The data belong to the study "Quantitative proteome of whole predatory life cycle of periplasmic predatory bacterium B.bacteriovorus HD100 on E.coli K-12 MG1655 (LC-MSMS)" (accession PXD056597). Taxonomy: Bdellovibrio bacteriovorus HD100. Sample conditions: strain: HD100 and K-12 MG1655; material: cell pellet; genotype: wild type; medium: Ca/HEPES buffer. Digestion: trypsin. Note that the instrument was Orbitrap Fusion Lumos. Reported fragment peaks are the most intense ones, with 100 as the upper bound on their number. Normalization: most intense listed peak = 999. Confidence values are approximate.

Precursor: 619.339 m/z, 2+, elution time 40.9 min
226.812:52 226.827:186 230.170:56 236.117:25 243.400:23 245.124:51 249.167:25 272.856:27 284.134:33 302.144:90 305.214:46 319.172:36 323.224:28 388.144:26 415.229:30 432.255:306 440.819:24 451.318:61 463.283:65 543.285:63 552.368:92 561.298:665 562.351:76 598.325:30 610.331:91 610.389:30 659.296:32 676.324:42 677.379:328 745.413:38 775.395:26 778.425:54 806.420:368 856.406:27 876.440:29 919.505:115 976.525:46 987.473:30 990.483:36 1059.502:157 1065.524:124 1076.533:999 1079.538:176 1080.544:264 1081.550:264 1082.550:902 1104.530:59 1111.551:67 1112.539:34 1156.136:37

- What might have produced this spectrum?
  [TMTpro]-GTVDELGSR
Certainty: very strong, 99%
Alternative assignments: n/a

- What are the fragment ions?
  561.30 = y5 | 806.42 = b5 | 677.38 = b4 | 432.26 = y4 | 919.51 = b6 | 610.33 = parent-18^2+ | 302.14 = y3-17 | 562.35 = b3 | 463.28 = b2 | 543.29 = y5-18 | 778.43 = a5 | 245.12 = y2-17 | 976.53 = b7 | 305.21 = intact tag | 676.32 = y6 | 319.17 = y3 | 659.30 = y6-17 | 415.23 = y4-17 | 876.44 = y8 | 775.40 = y7

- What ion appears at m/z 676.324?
  m/z 676.324 is due to y6, that is, the last 6 residues (DELGSR), charge 1+.